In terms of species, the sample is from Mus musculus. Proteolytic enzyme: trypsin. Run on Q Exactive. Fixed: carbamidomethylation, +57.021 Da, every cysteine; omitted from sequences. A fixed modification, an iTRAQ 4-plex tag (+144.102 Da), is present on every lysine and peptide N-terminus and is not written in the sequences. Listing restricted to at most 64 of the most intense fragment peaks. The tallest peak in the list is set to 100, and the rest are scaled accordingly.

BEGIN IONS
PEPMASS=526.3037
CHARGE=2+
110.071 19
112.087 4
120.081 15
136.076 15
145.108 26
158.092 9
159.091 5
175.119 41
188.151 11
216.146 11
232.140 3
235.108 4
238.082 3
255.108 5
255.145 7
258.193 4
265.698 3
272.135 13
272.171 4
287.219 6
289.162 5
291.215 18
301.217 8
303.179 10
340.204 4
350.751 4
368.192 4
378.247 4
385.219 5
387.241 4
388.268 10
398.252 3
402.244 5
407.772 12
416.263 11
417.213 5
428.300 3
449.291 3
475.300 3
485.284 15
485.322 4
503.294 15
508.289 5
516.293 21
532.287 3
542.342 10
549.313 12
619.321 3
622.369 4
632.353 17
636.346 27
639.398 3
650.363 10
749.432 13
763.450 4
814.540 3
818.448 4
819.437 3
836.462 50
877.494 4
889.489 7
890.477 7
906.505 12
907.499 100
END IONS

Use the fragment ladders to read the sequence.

Charge 2+ and m/z 526.3037 put the neutral mass of the precursor at 1050.593 Da.

y ladder, starting at 19.018 for water plus a proton, read from the C-terminus:
y1 175.119: +156.101 = R
y2 289.162: +114.043 = N
y3 402.244: +113.082 = L/I
y4 549.313: +147.069 = F
y5 636.346: +87.033 = S
y6 749.432: +113.086 = L/I
y7 836.462: +87.030 = S
Spacing between the final y ion and MH+: 215.14 = A with the terminal +144.10

With a proton (1.007) as the starting point, the b ladder from the N-terminus reads:
b1 216.146: +215.139 = A with the terminal +144.10
b2 303.179: +87.033 = S
b3 416.263: +113.084 = L/I
b4 503.294: +87.031 = S
b5 650.363: +147.069 = F
b6 763.450: +113.087 = L/I
b7 877.494: +114.044 = N
Step from the last b ion to MH+ less water: 156.10 = R

Spectrum assigned to ASLSFLNR (calc. 1050.594 Da). Caveat: nothing in these steps tells L from I.

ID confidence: 0.99
Peaks accounted for: 112.087 -> immonium R-NH3, 120.081 -> immonium F, 145.108 -> cleaved tag, 158.092 -> y1-NH3+, 175.119 -> y1+, 188.151 -> a1+, 216.146 -> b1+, 235.108 -> int(SF), 272.135 -> y2-NH3+, 289.162 -> y2+, 303.179 -> b2+, 385.219 -> y3-NH3+, 388.268 -> a3+, 398.252 -> b3-H2O+, 402.244 -> y3+, 416.263 -> b3+, 475.300 -> a4+, 485.284 -> b4-H2O+, 503.294 -> b4+, 532.287 -> y4-NH3+, 549.313 -> y4+, 619.321 -> y5-NH3+, 622.369 -> a5+, 632.353 -> b5-H2O+, 636.346 -> y5+, 650.363 -> b5+, 749.432 -> y6+, 763.450 -> b6+, 818.448 -> y7-H2O+, 819.437 -> y7-NH3+, 836.462 -> y7+, 877.494 -> b7+